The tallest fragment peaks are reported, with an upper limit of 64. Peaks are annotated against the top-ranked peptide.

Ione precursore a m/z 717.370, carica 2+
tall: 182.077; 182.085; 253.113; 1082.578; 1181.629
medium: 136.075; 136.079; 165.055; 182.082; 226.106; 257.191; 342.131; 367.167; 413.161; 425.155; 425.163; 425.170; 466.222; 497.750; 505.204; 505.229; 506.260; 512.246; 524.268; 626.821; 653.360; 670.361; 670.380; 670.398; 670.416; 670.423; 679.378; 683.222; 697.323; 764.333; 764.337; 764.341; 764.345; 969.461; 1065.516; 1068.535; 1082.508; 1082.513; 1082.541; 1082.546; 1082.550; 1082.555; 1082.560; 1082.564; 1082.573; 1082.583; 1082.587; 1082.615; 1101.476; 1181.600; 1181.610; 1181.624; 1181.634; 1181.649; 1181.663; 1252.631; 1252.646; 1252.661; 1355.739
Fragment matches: 136.075 imm Y; 182.082 y1; 253.113 y2; 342.131 int. PDE; 413.161 int. PDEA; 497.750 b9-NH3^2+; 506.260 b9^2+; 626.821 b12^2+; 653.360 b6-NH3; 670.380 b6; 764.345 y7; 1065.516 b10-NH3; 1082.546 b10; 1181.610 b11; 1252.646 b12
Suggested sequence: LNKSINPDEAVAY
Estimated confidence: 90%
Modifications: none | Elemental formula: C63H100N16O22 | Monoisotopic mass: 1432.7198 Da | Explained intensity: 26% | Backbone bonds with an ion: 5 of 12 | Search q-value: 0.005

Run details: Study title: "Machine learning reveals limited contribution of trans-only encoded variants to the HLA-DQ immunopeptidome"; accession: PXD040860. Source species: Homo sapiens. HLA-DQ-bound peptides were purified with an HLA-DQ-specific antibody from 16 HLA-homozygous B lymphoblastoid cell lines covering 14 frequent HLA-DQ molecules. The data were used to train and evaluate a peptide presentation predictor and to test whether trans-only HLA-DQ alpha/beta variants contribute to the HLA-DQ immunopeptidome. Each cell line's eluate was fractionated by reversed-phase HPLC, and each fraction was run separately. Conditions of this sample: run type: fraction series; strain: IHW09023; material: HLA-homozygous B lymphoblastoid cells; medium: RPMI with 15% fetal bovine serum and sodium pyruvate; extract: HLA-DQ-bound peptides (SPVL3 antibody affinity eluate); fraction: RP-HPLC fraction 19. Keep in mind that nobody digested this sample with a protease before measuring it. Spectrometer: TripleTOF 5600.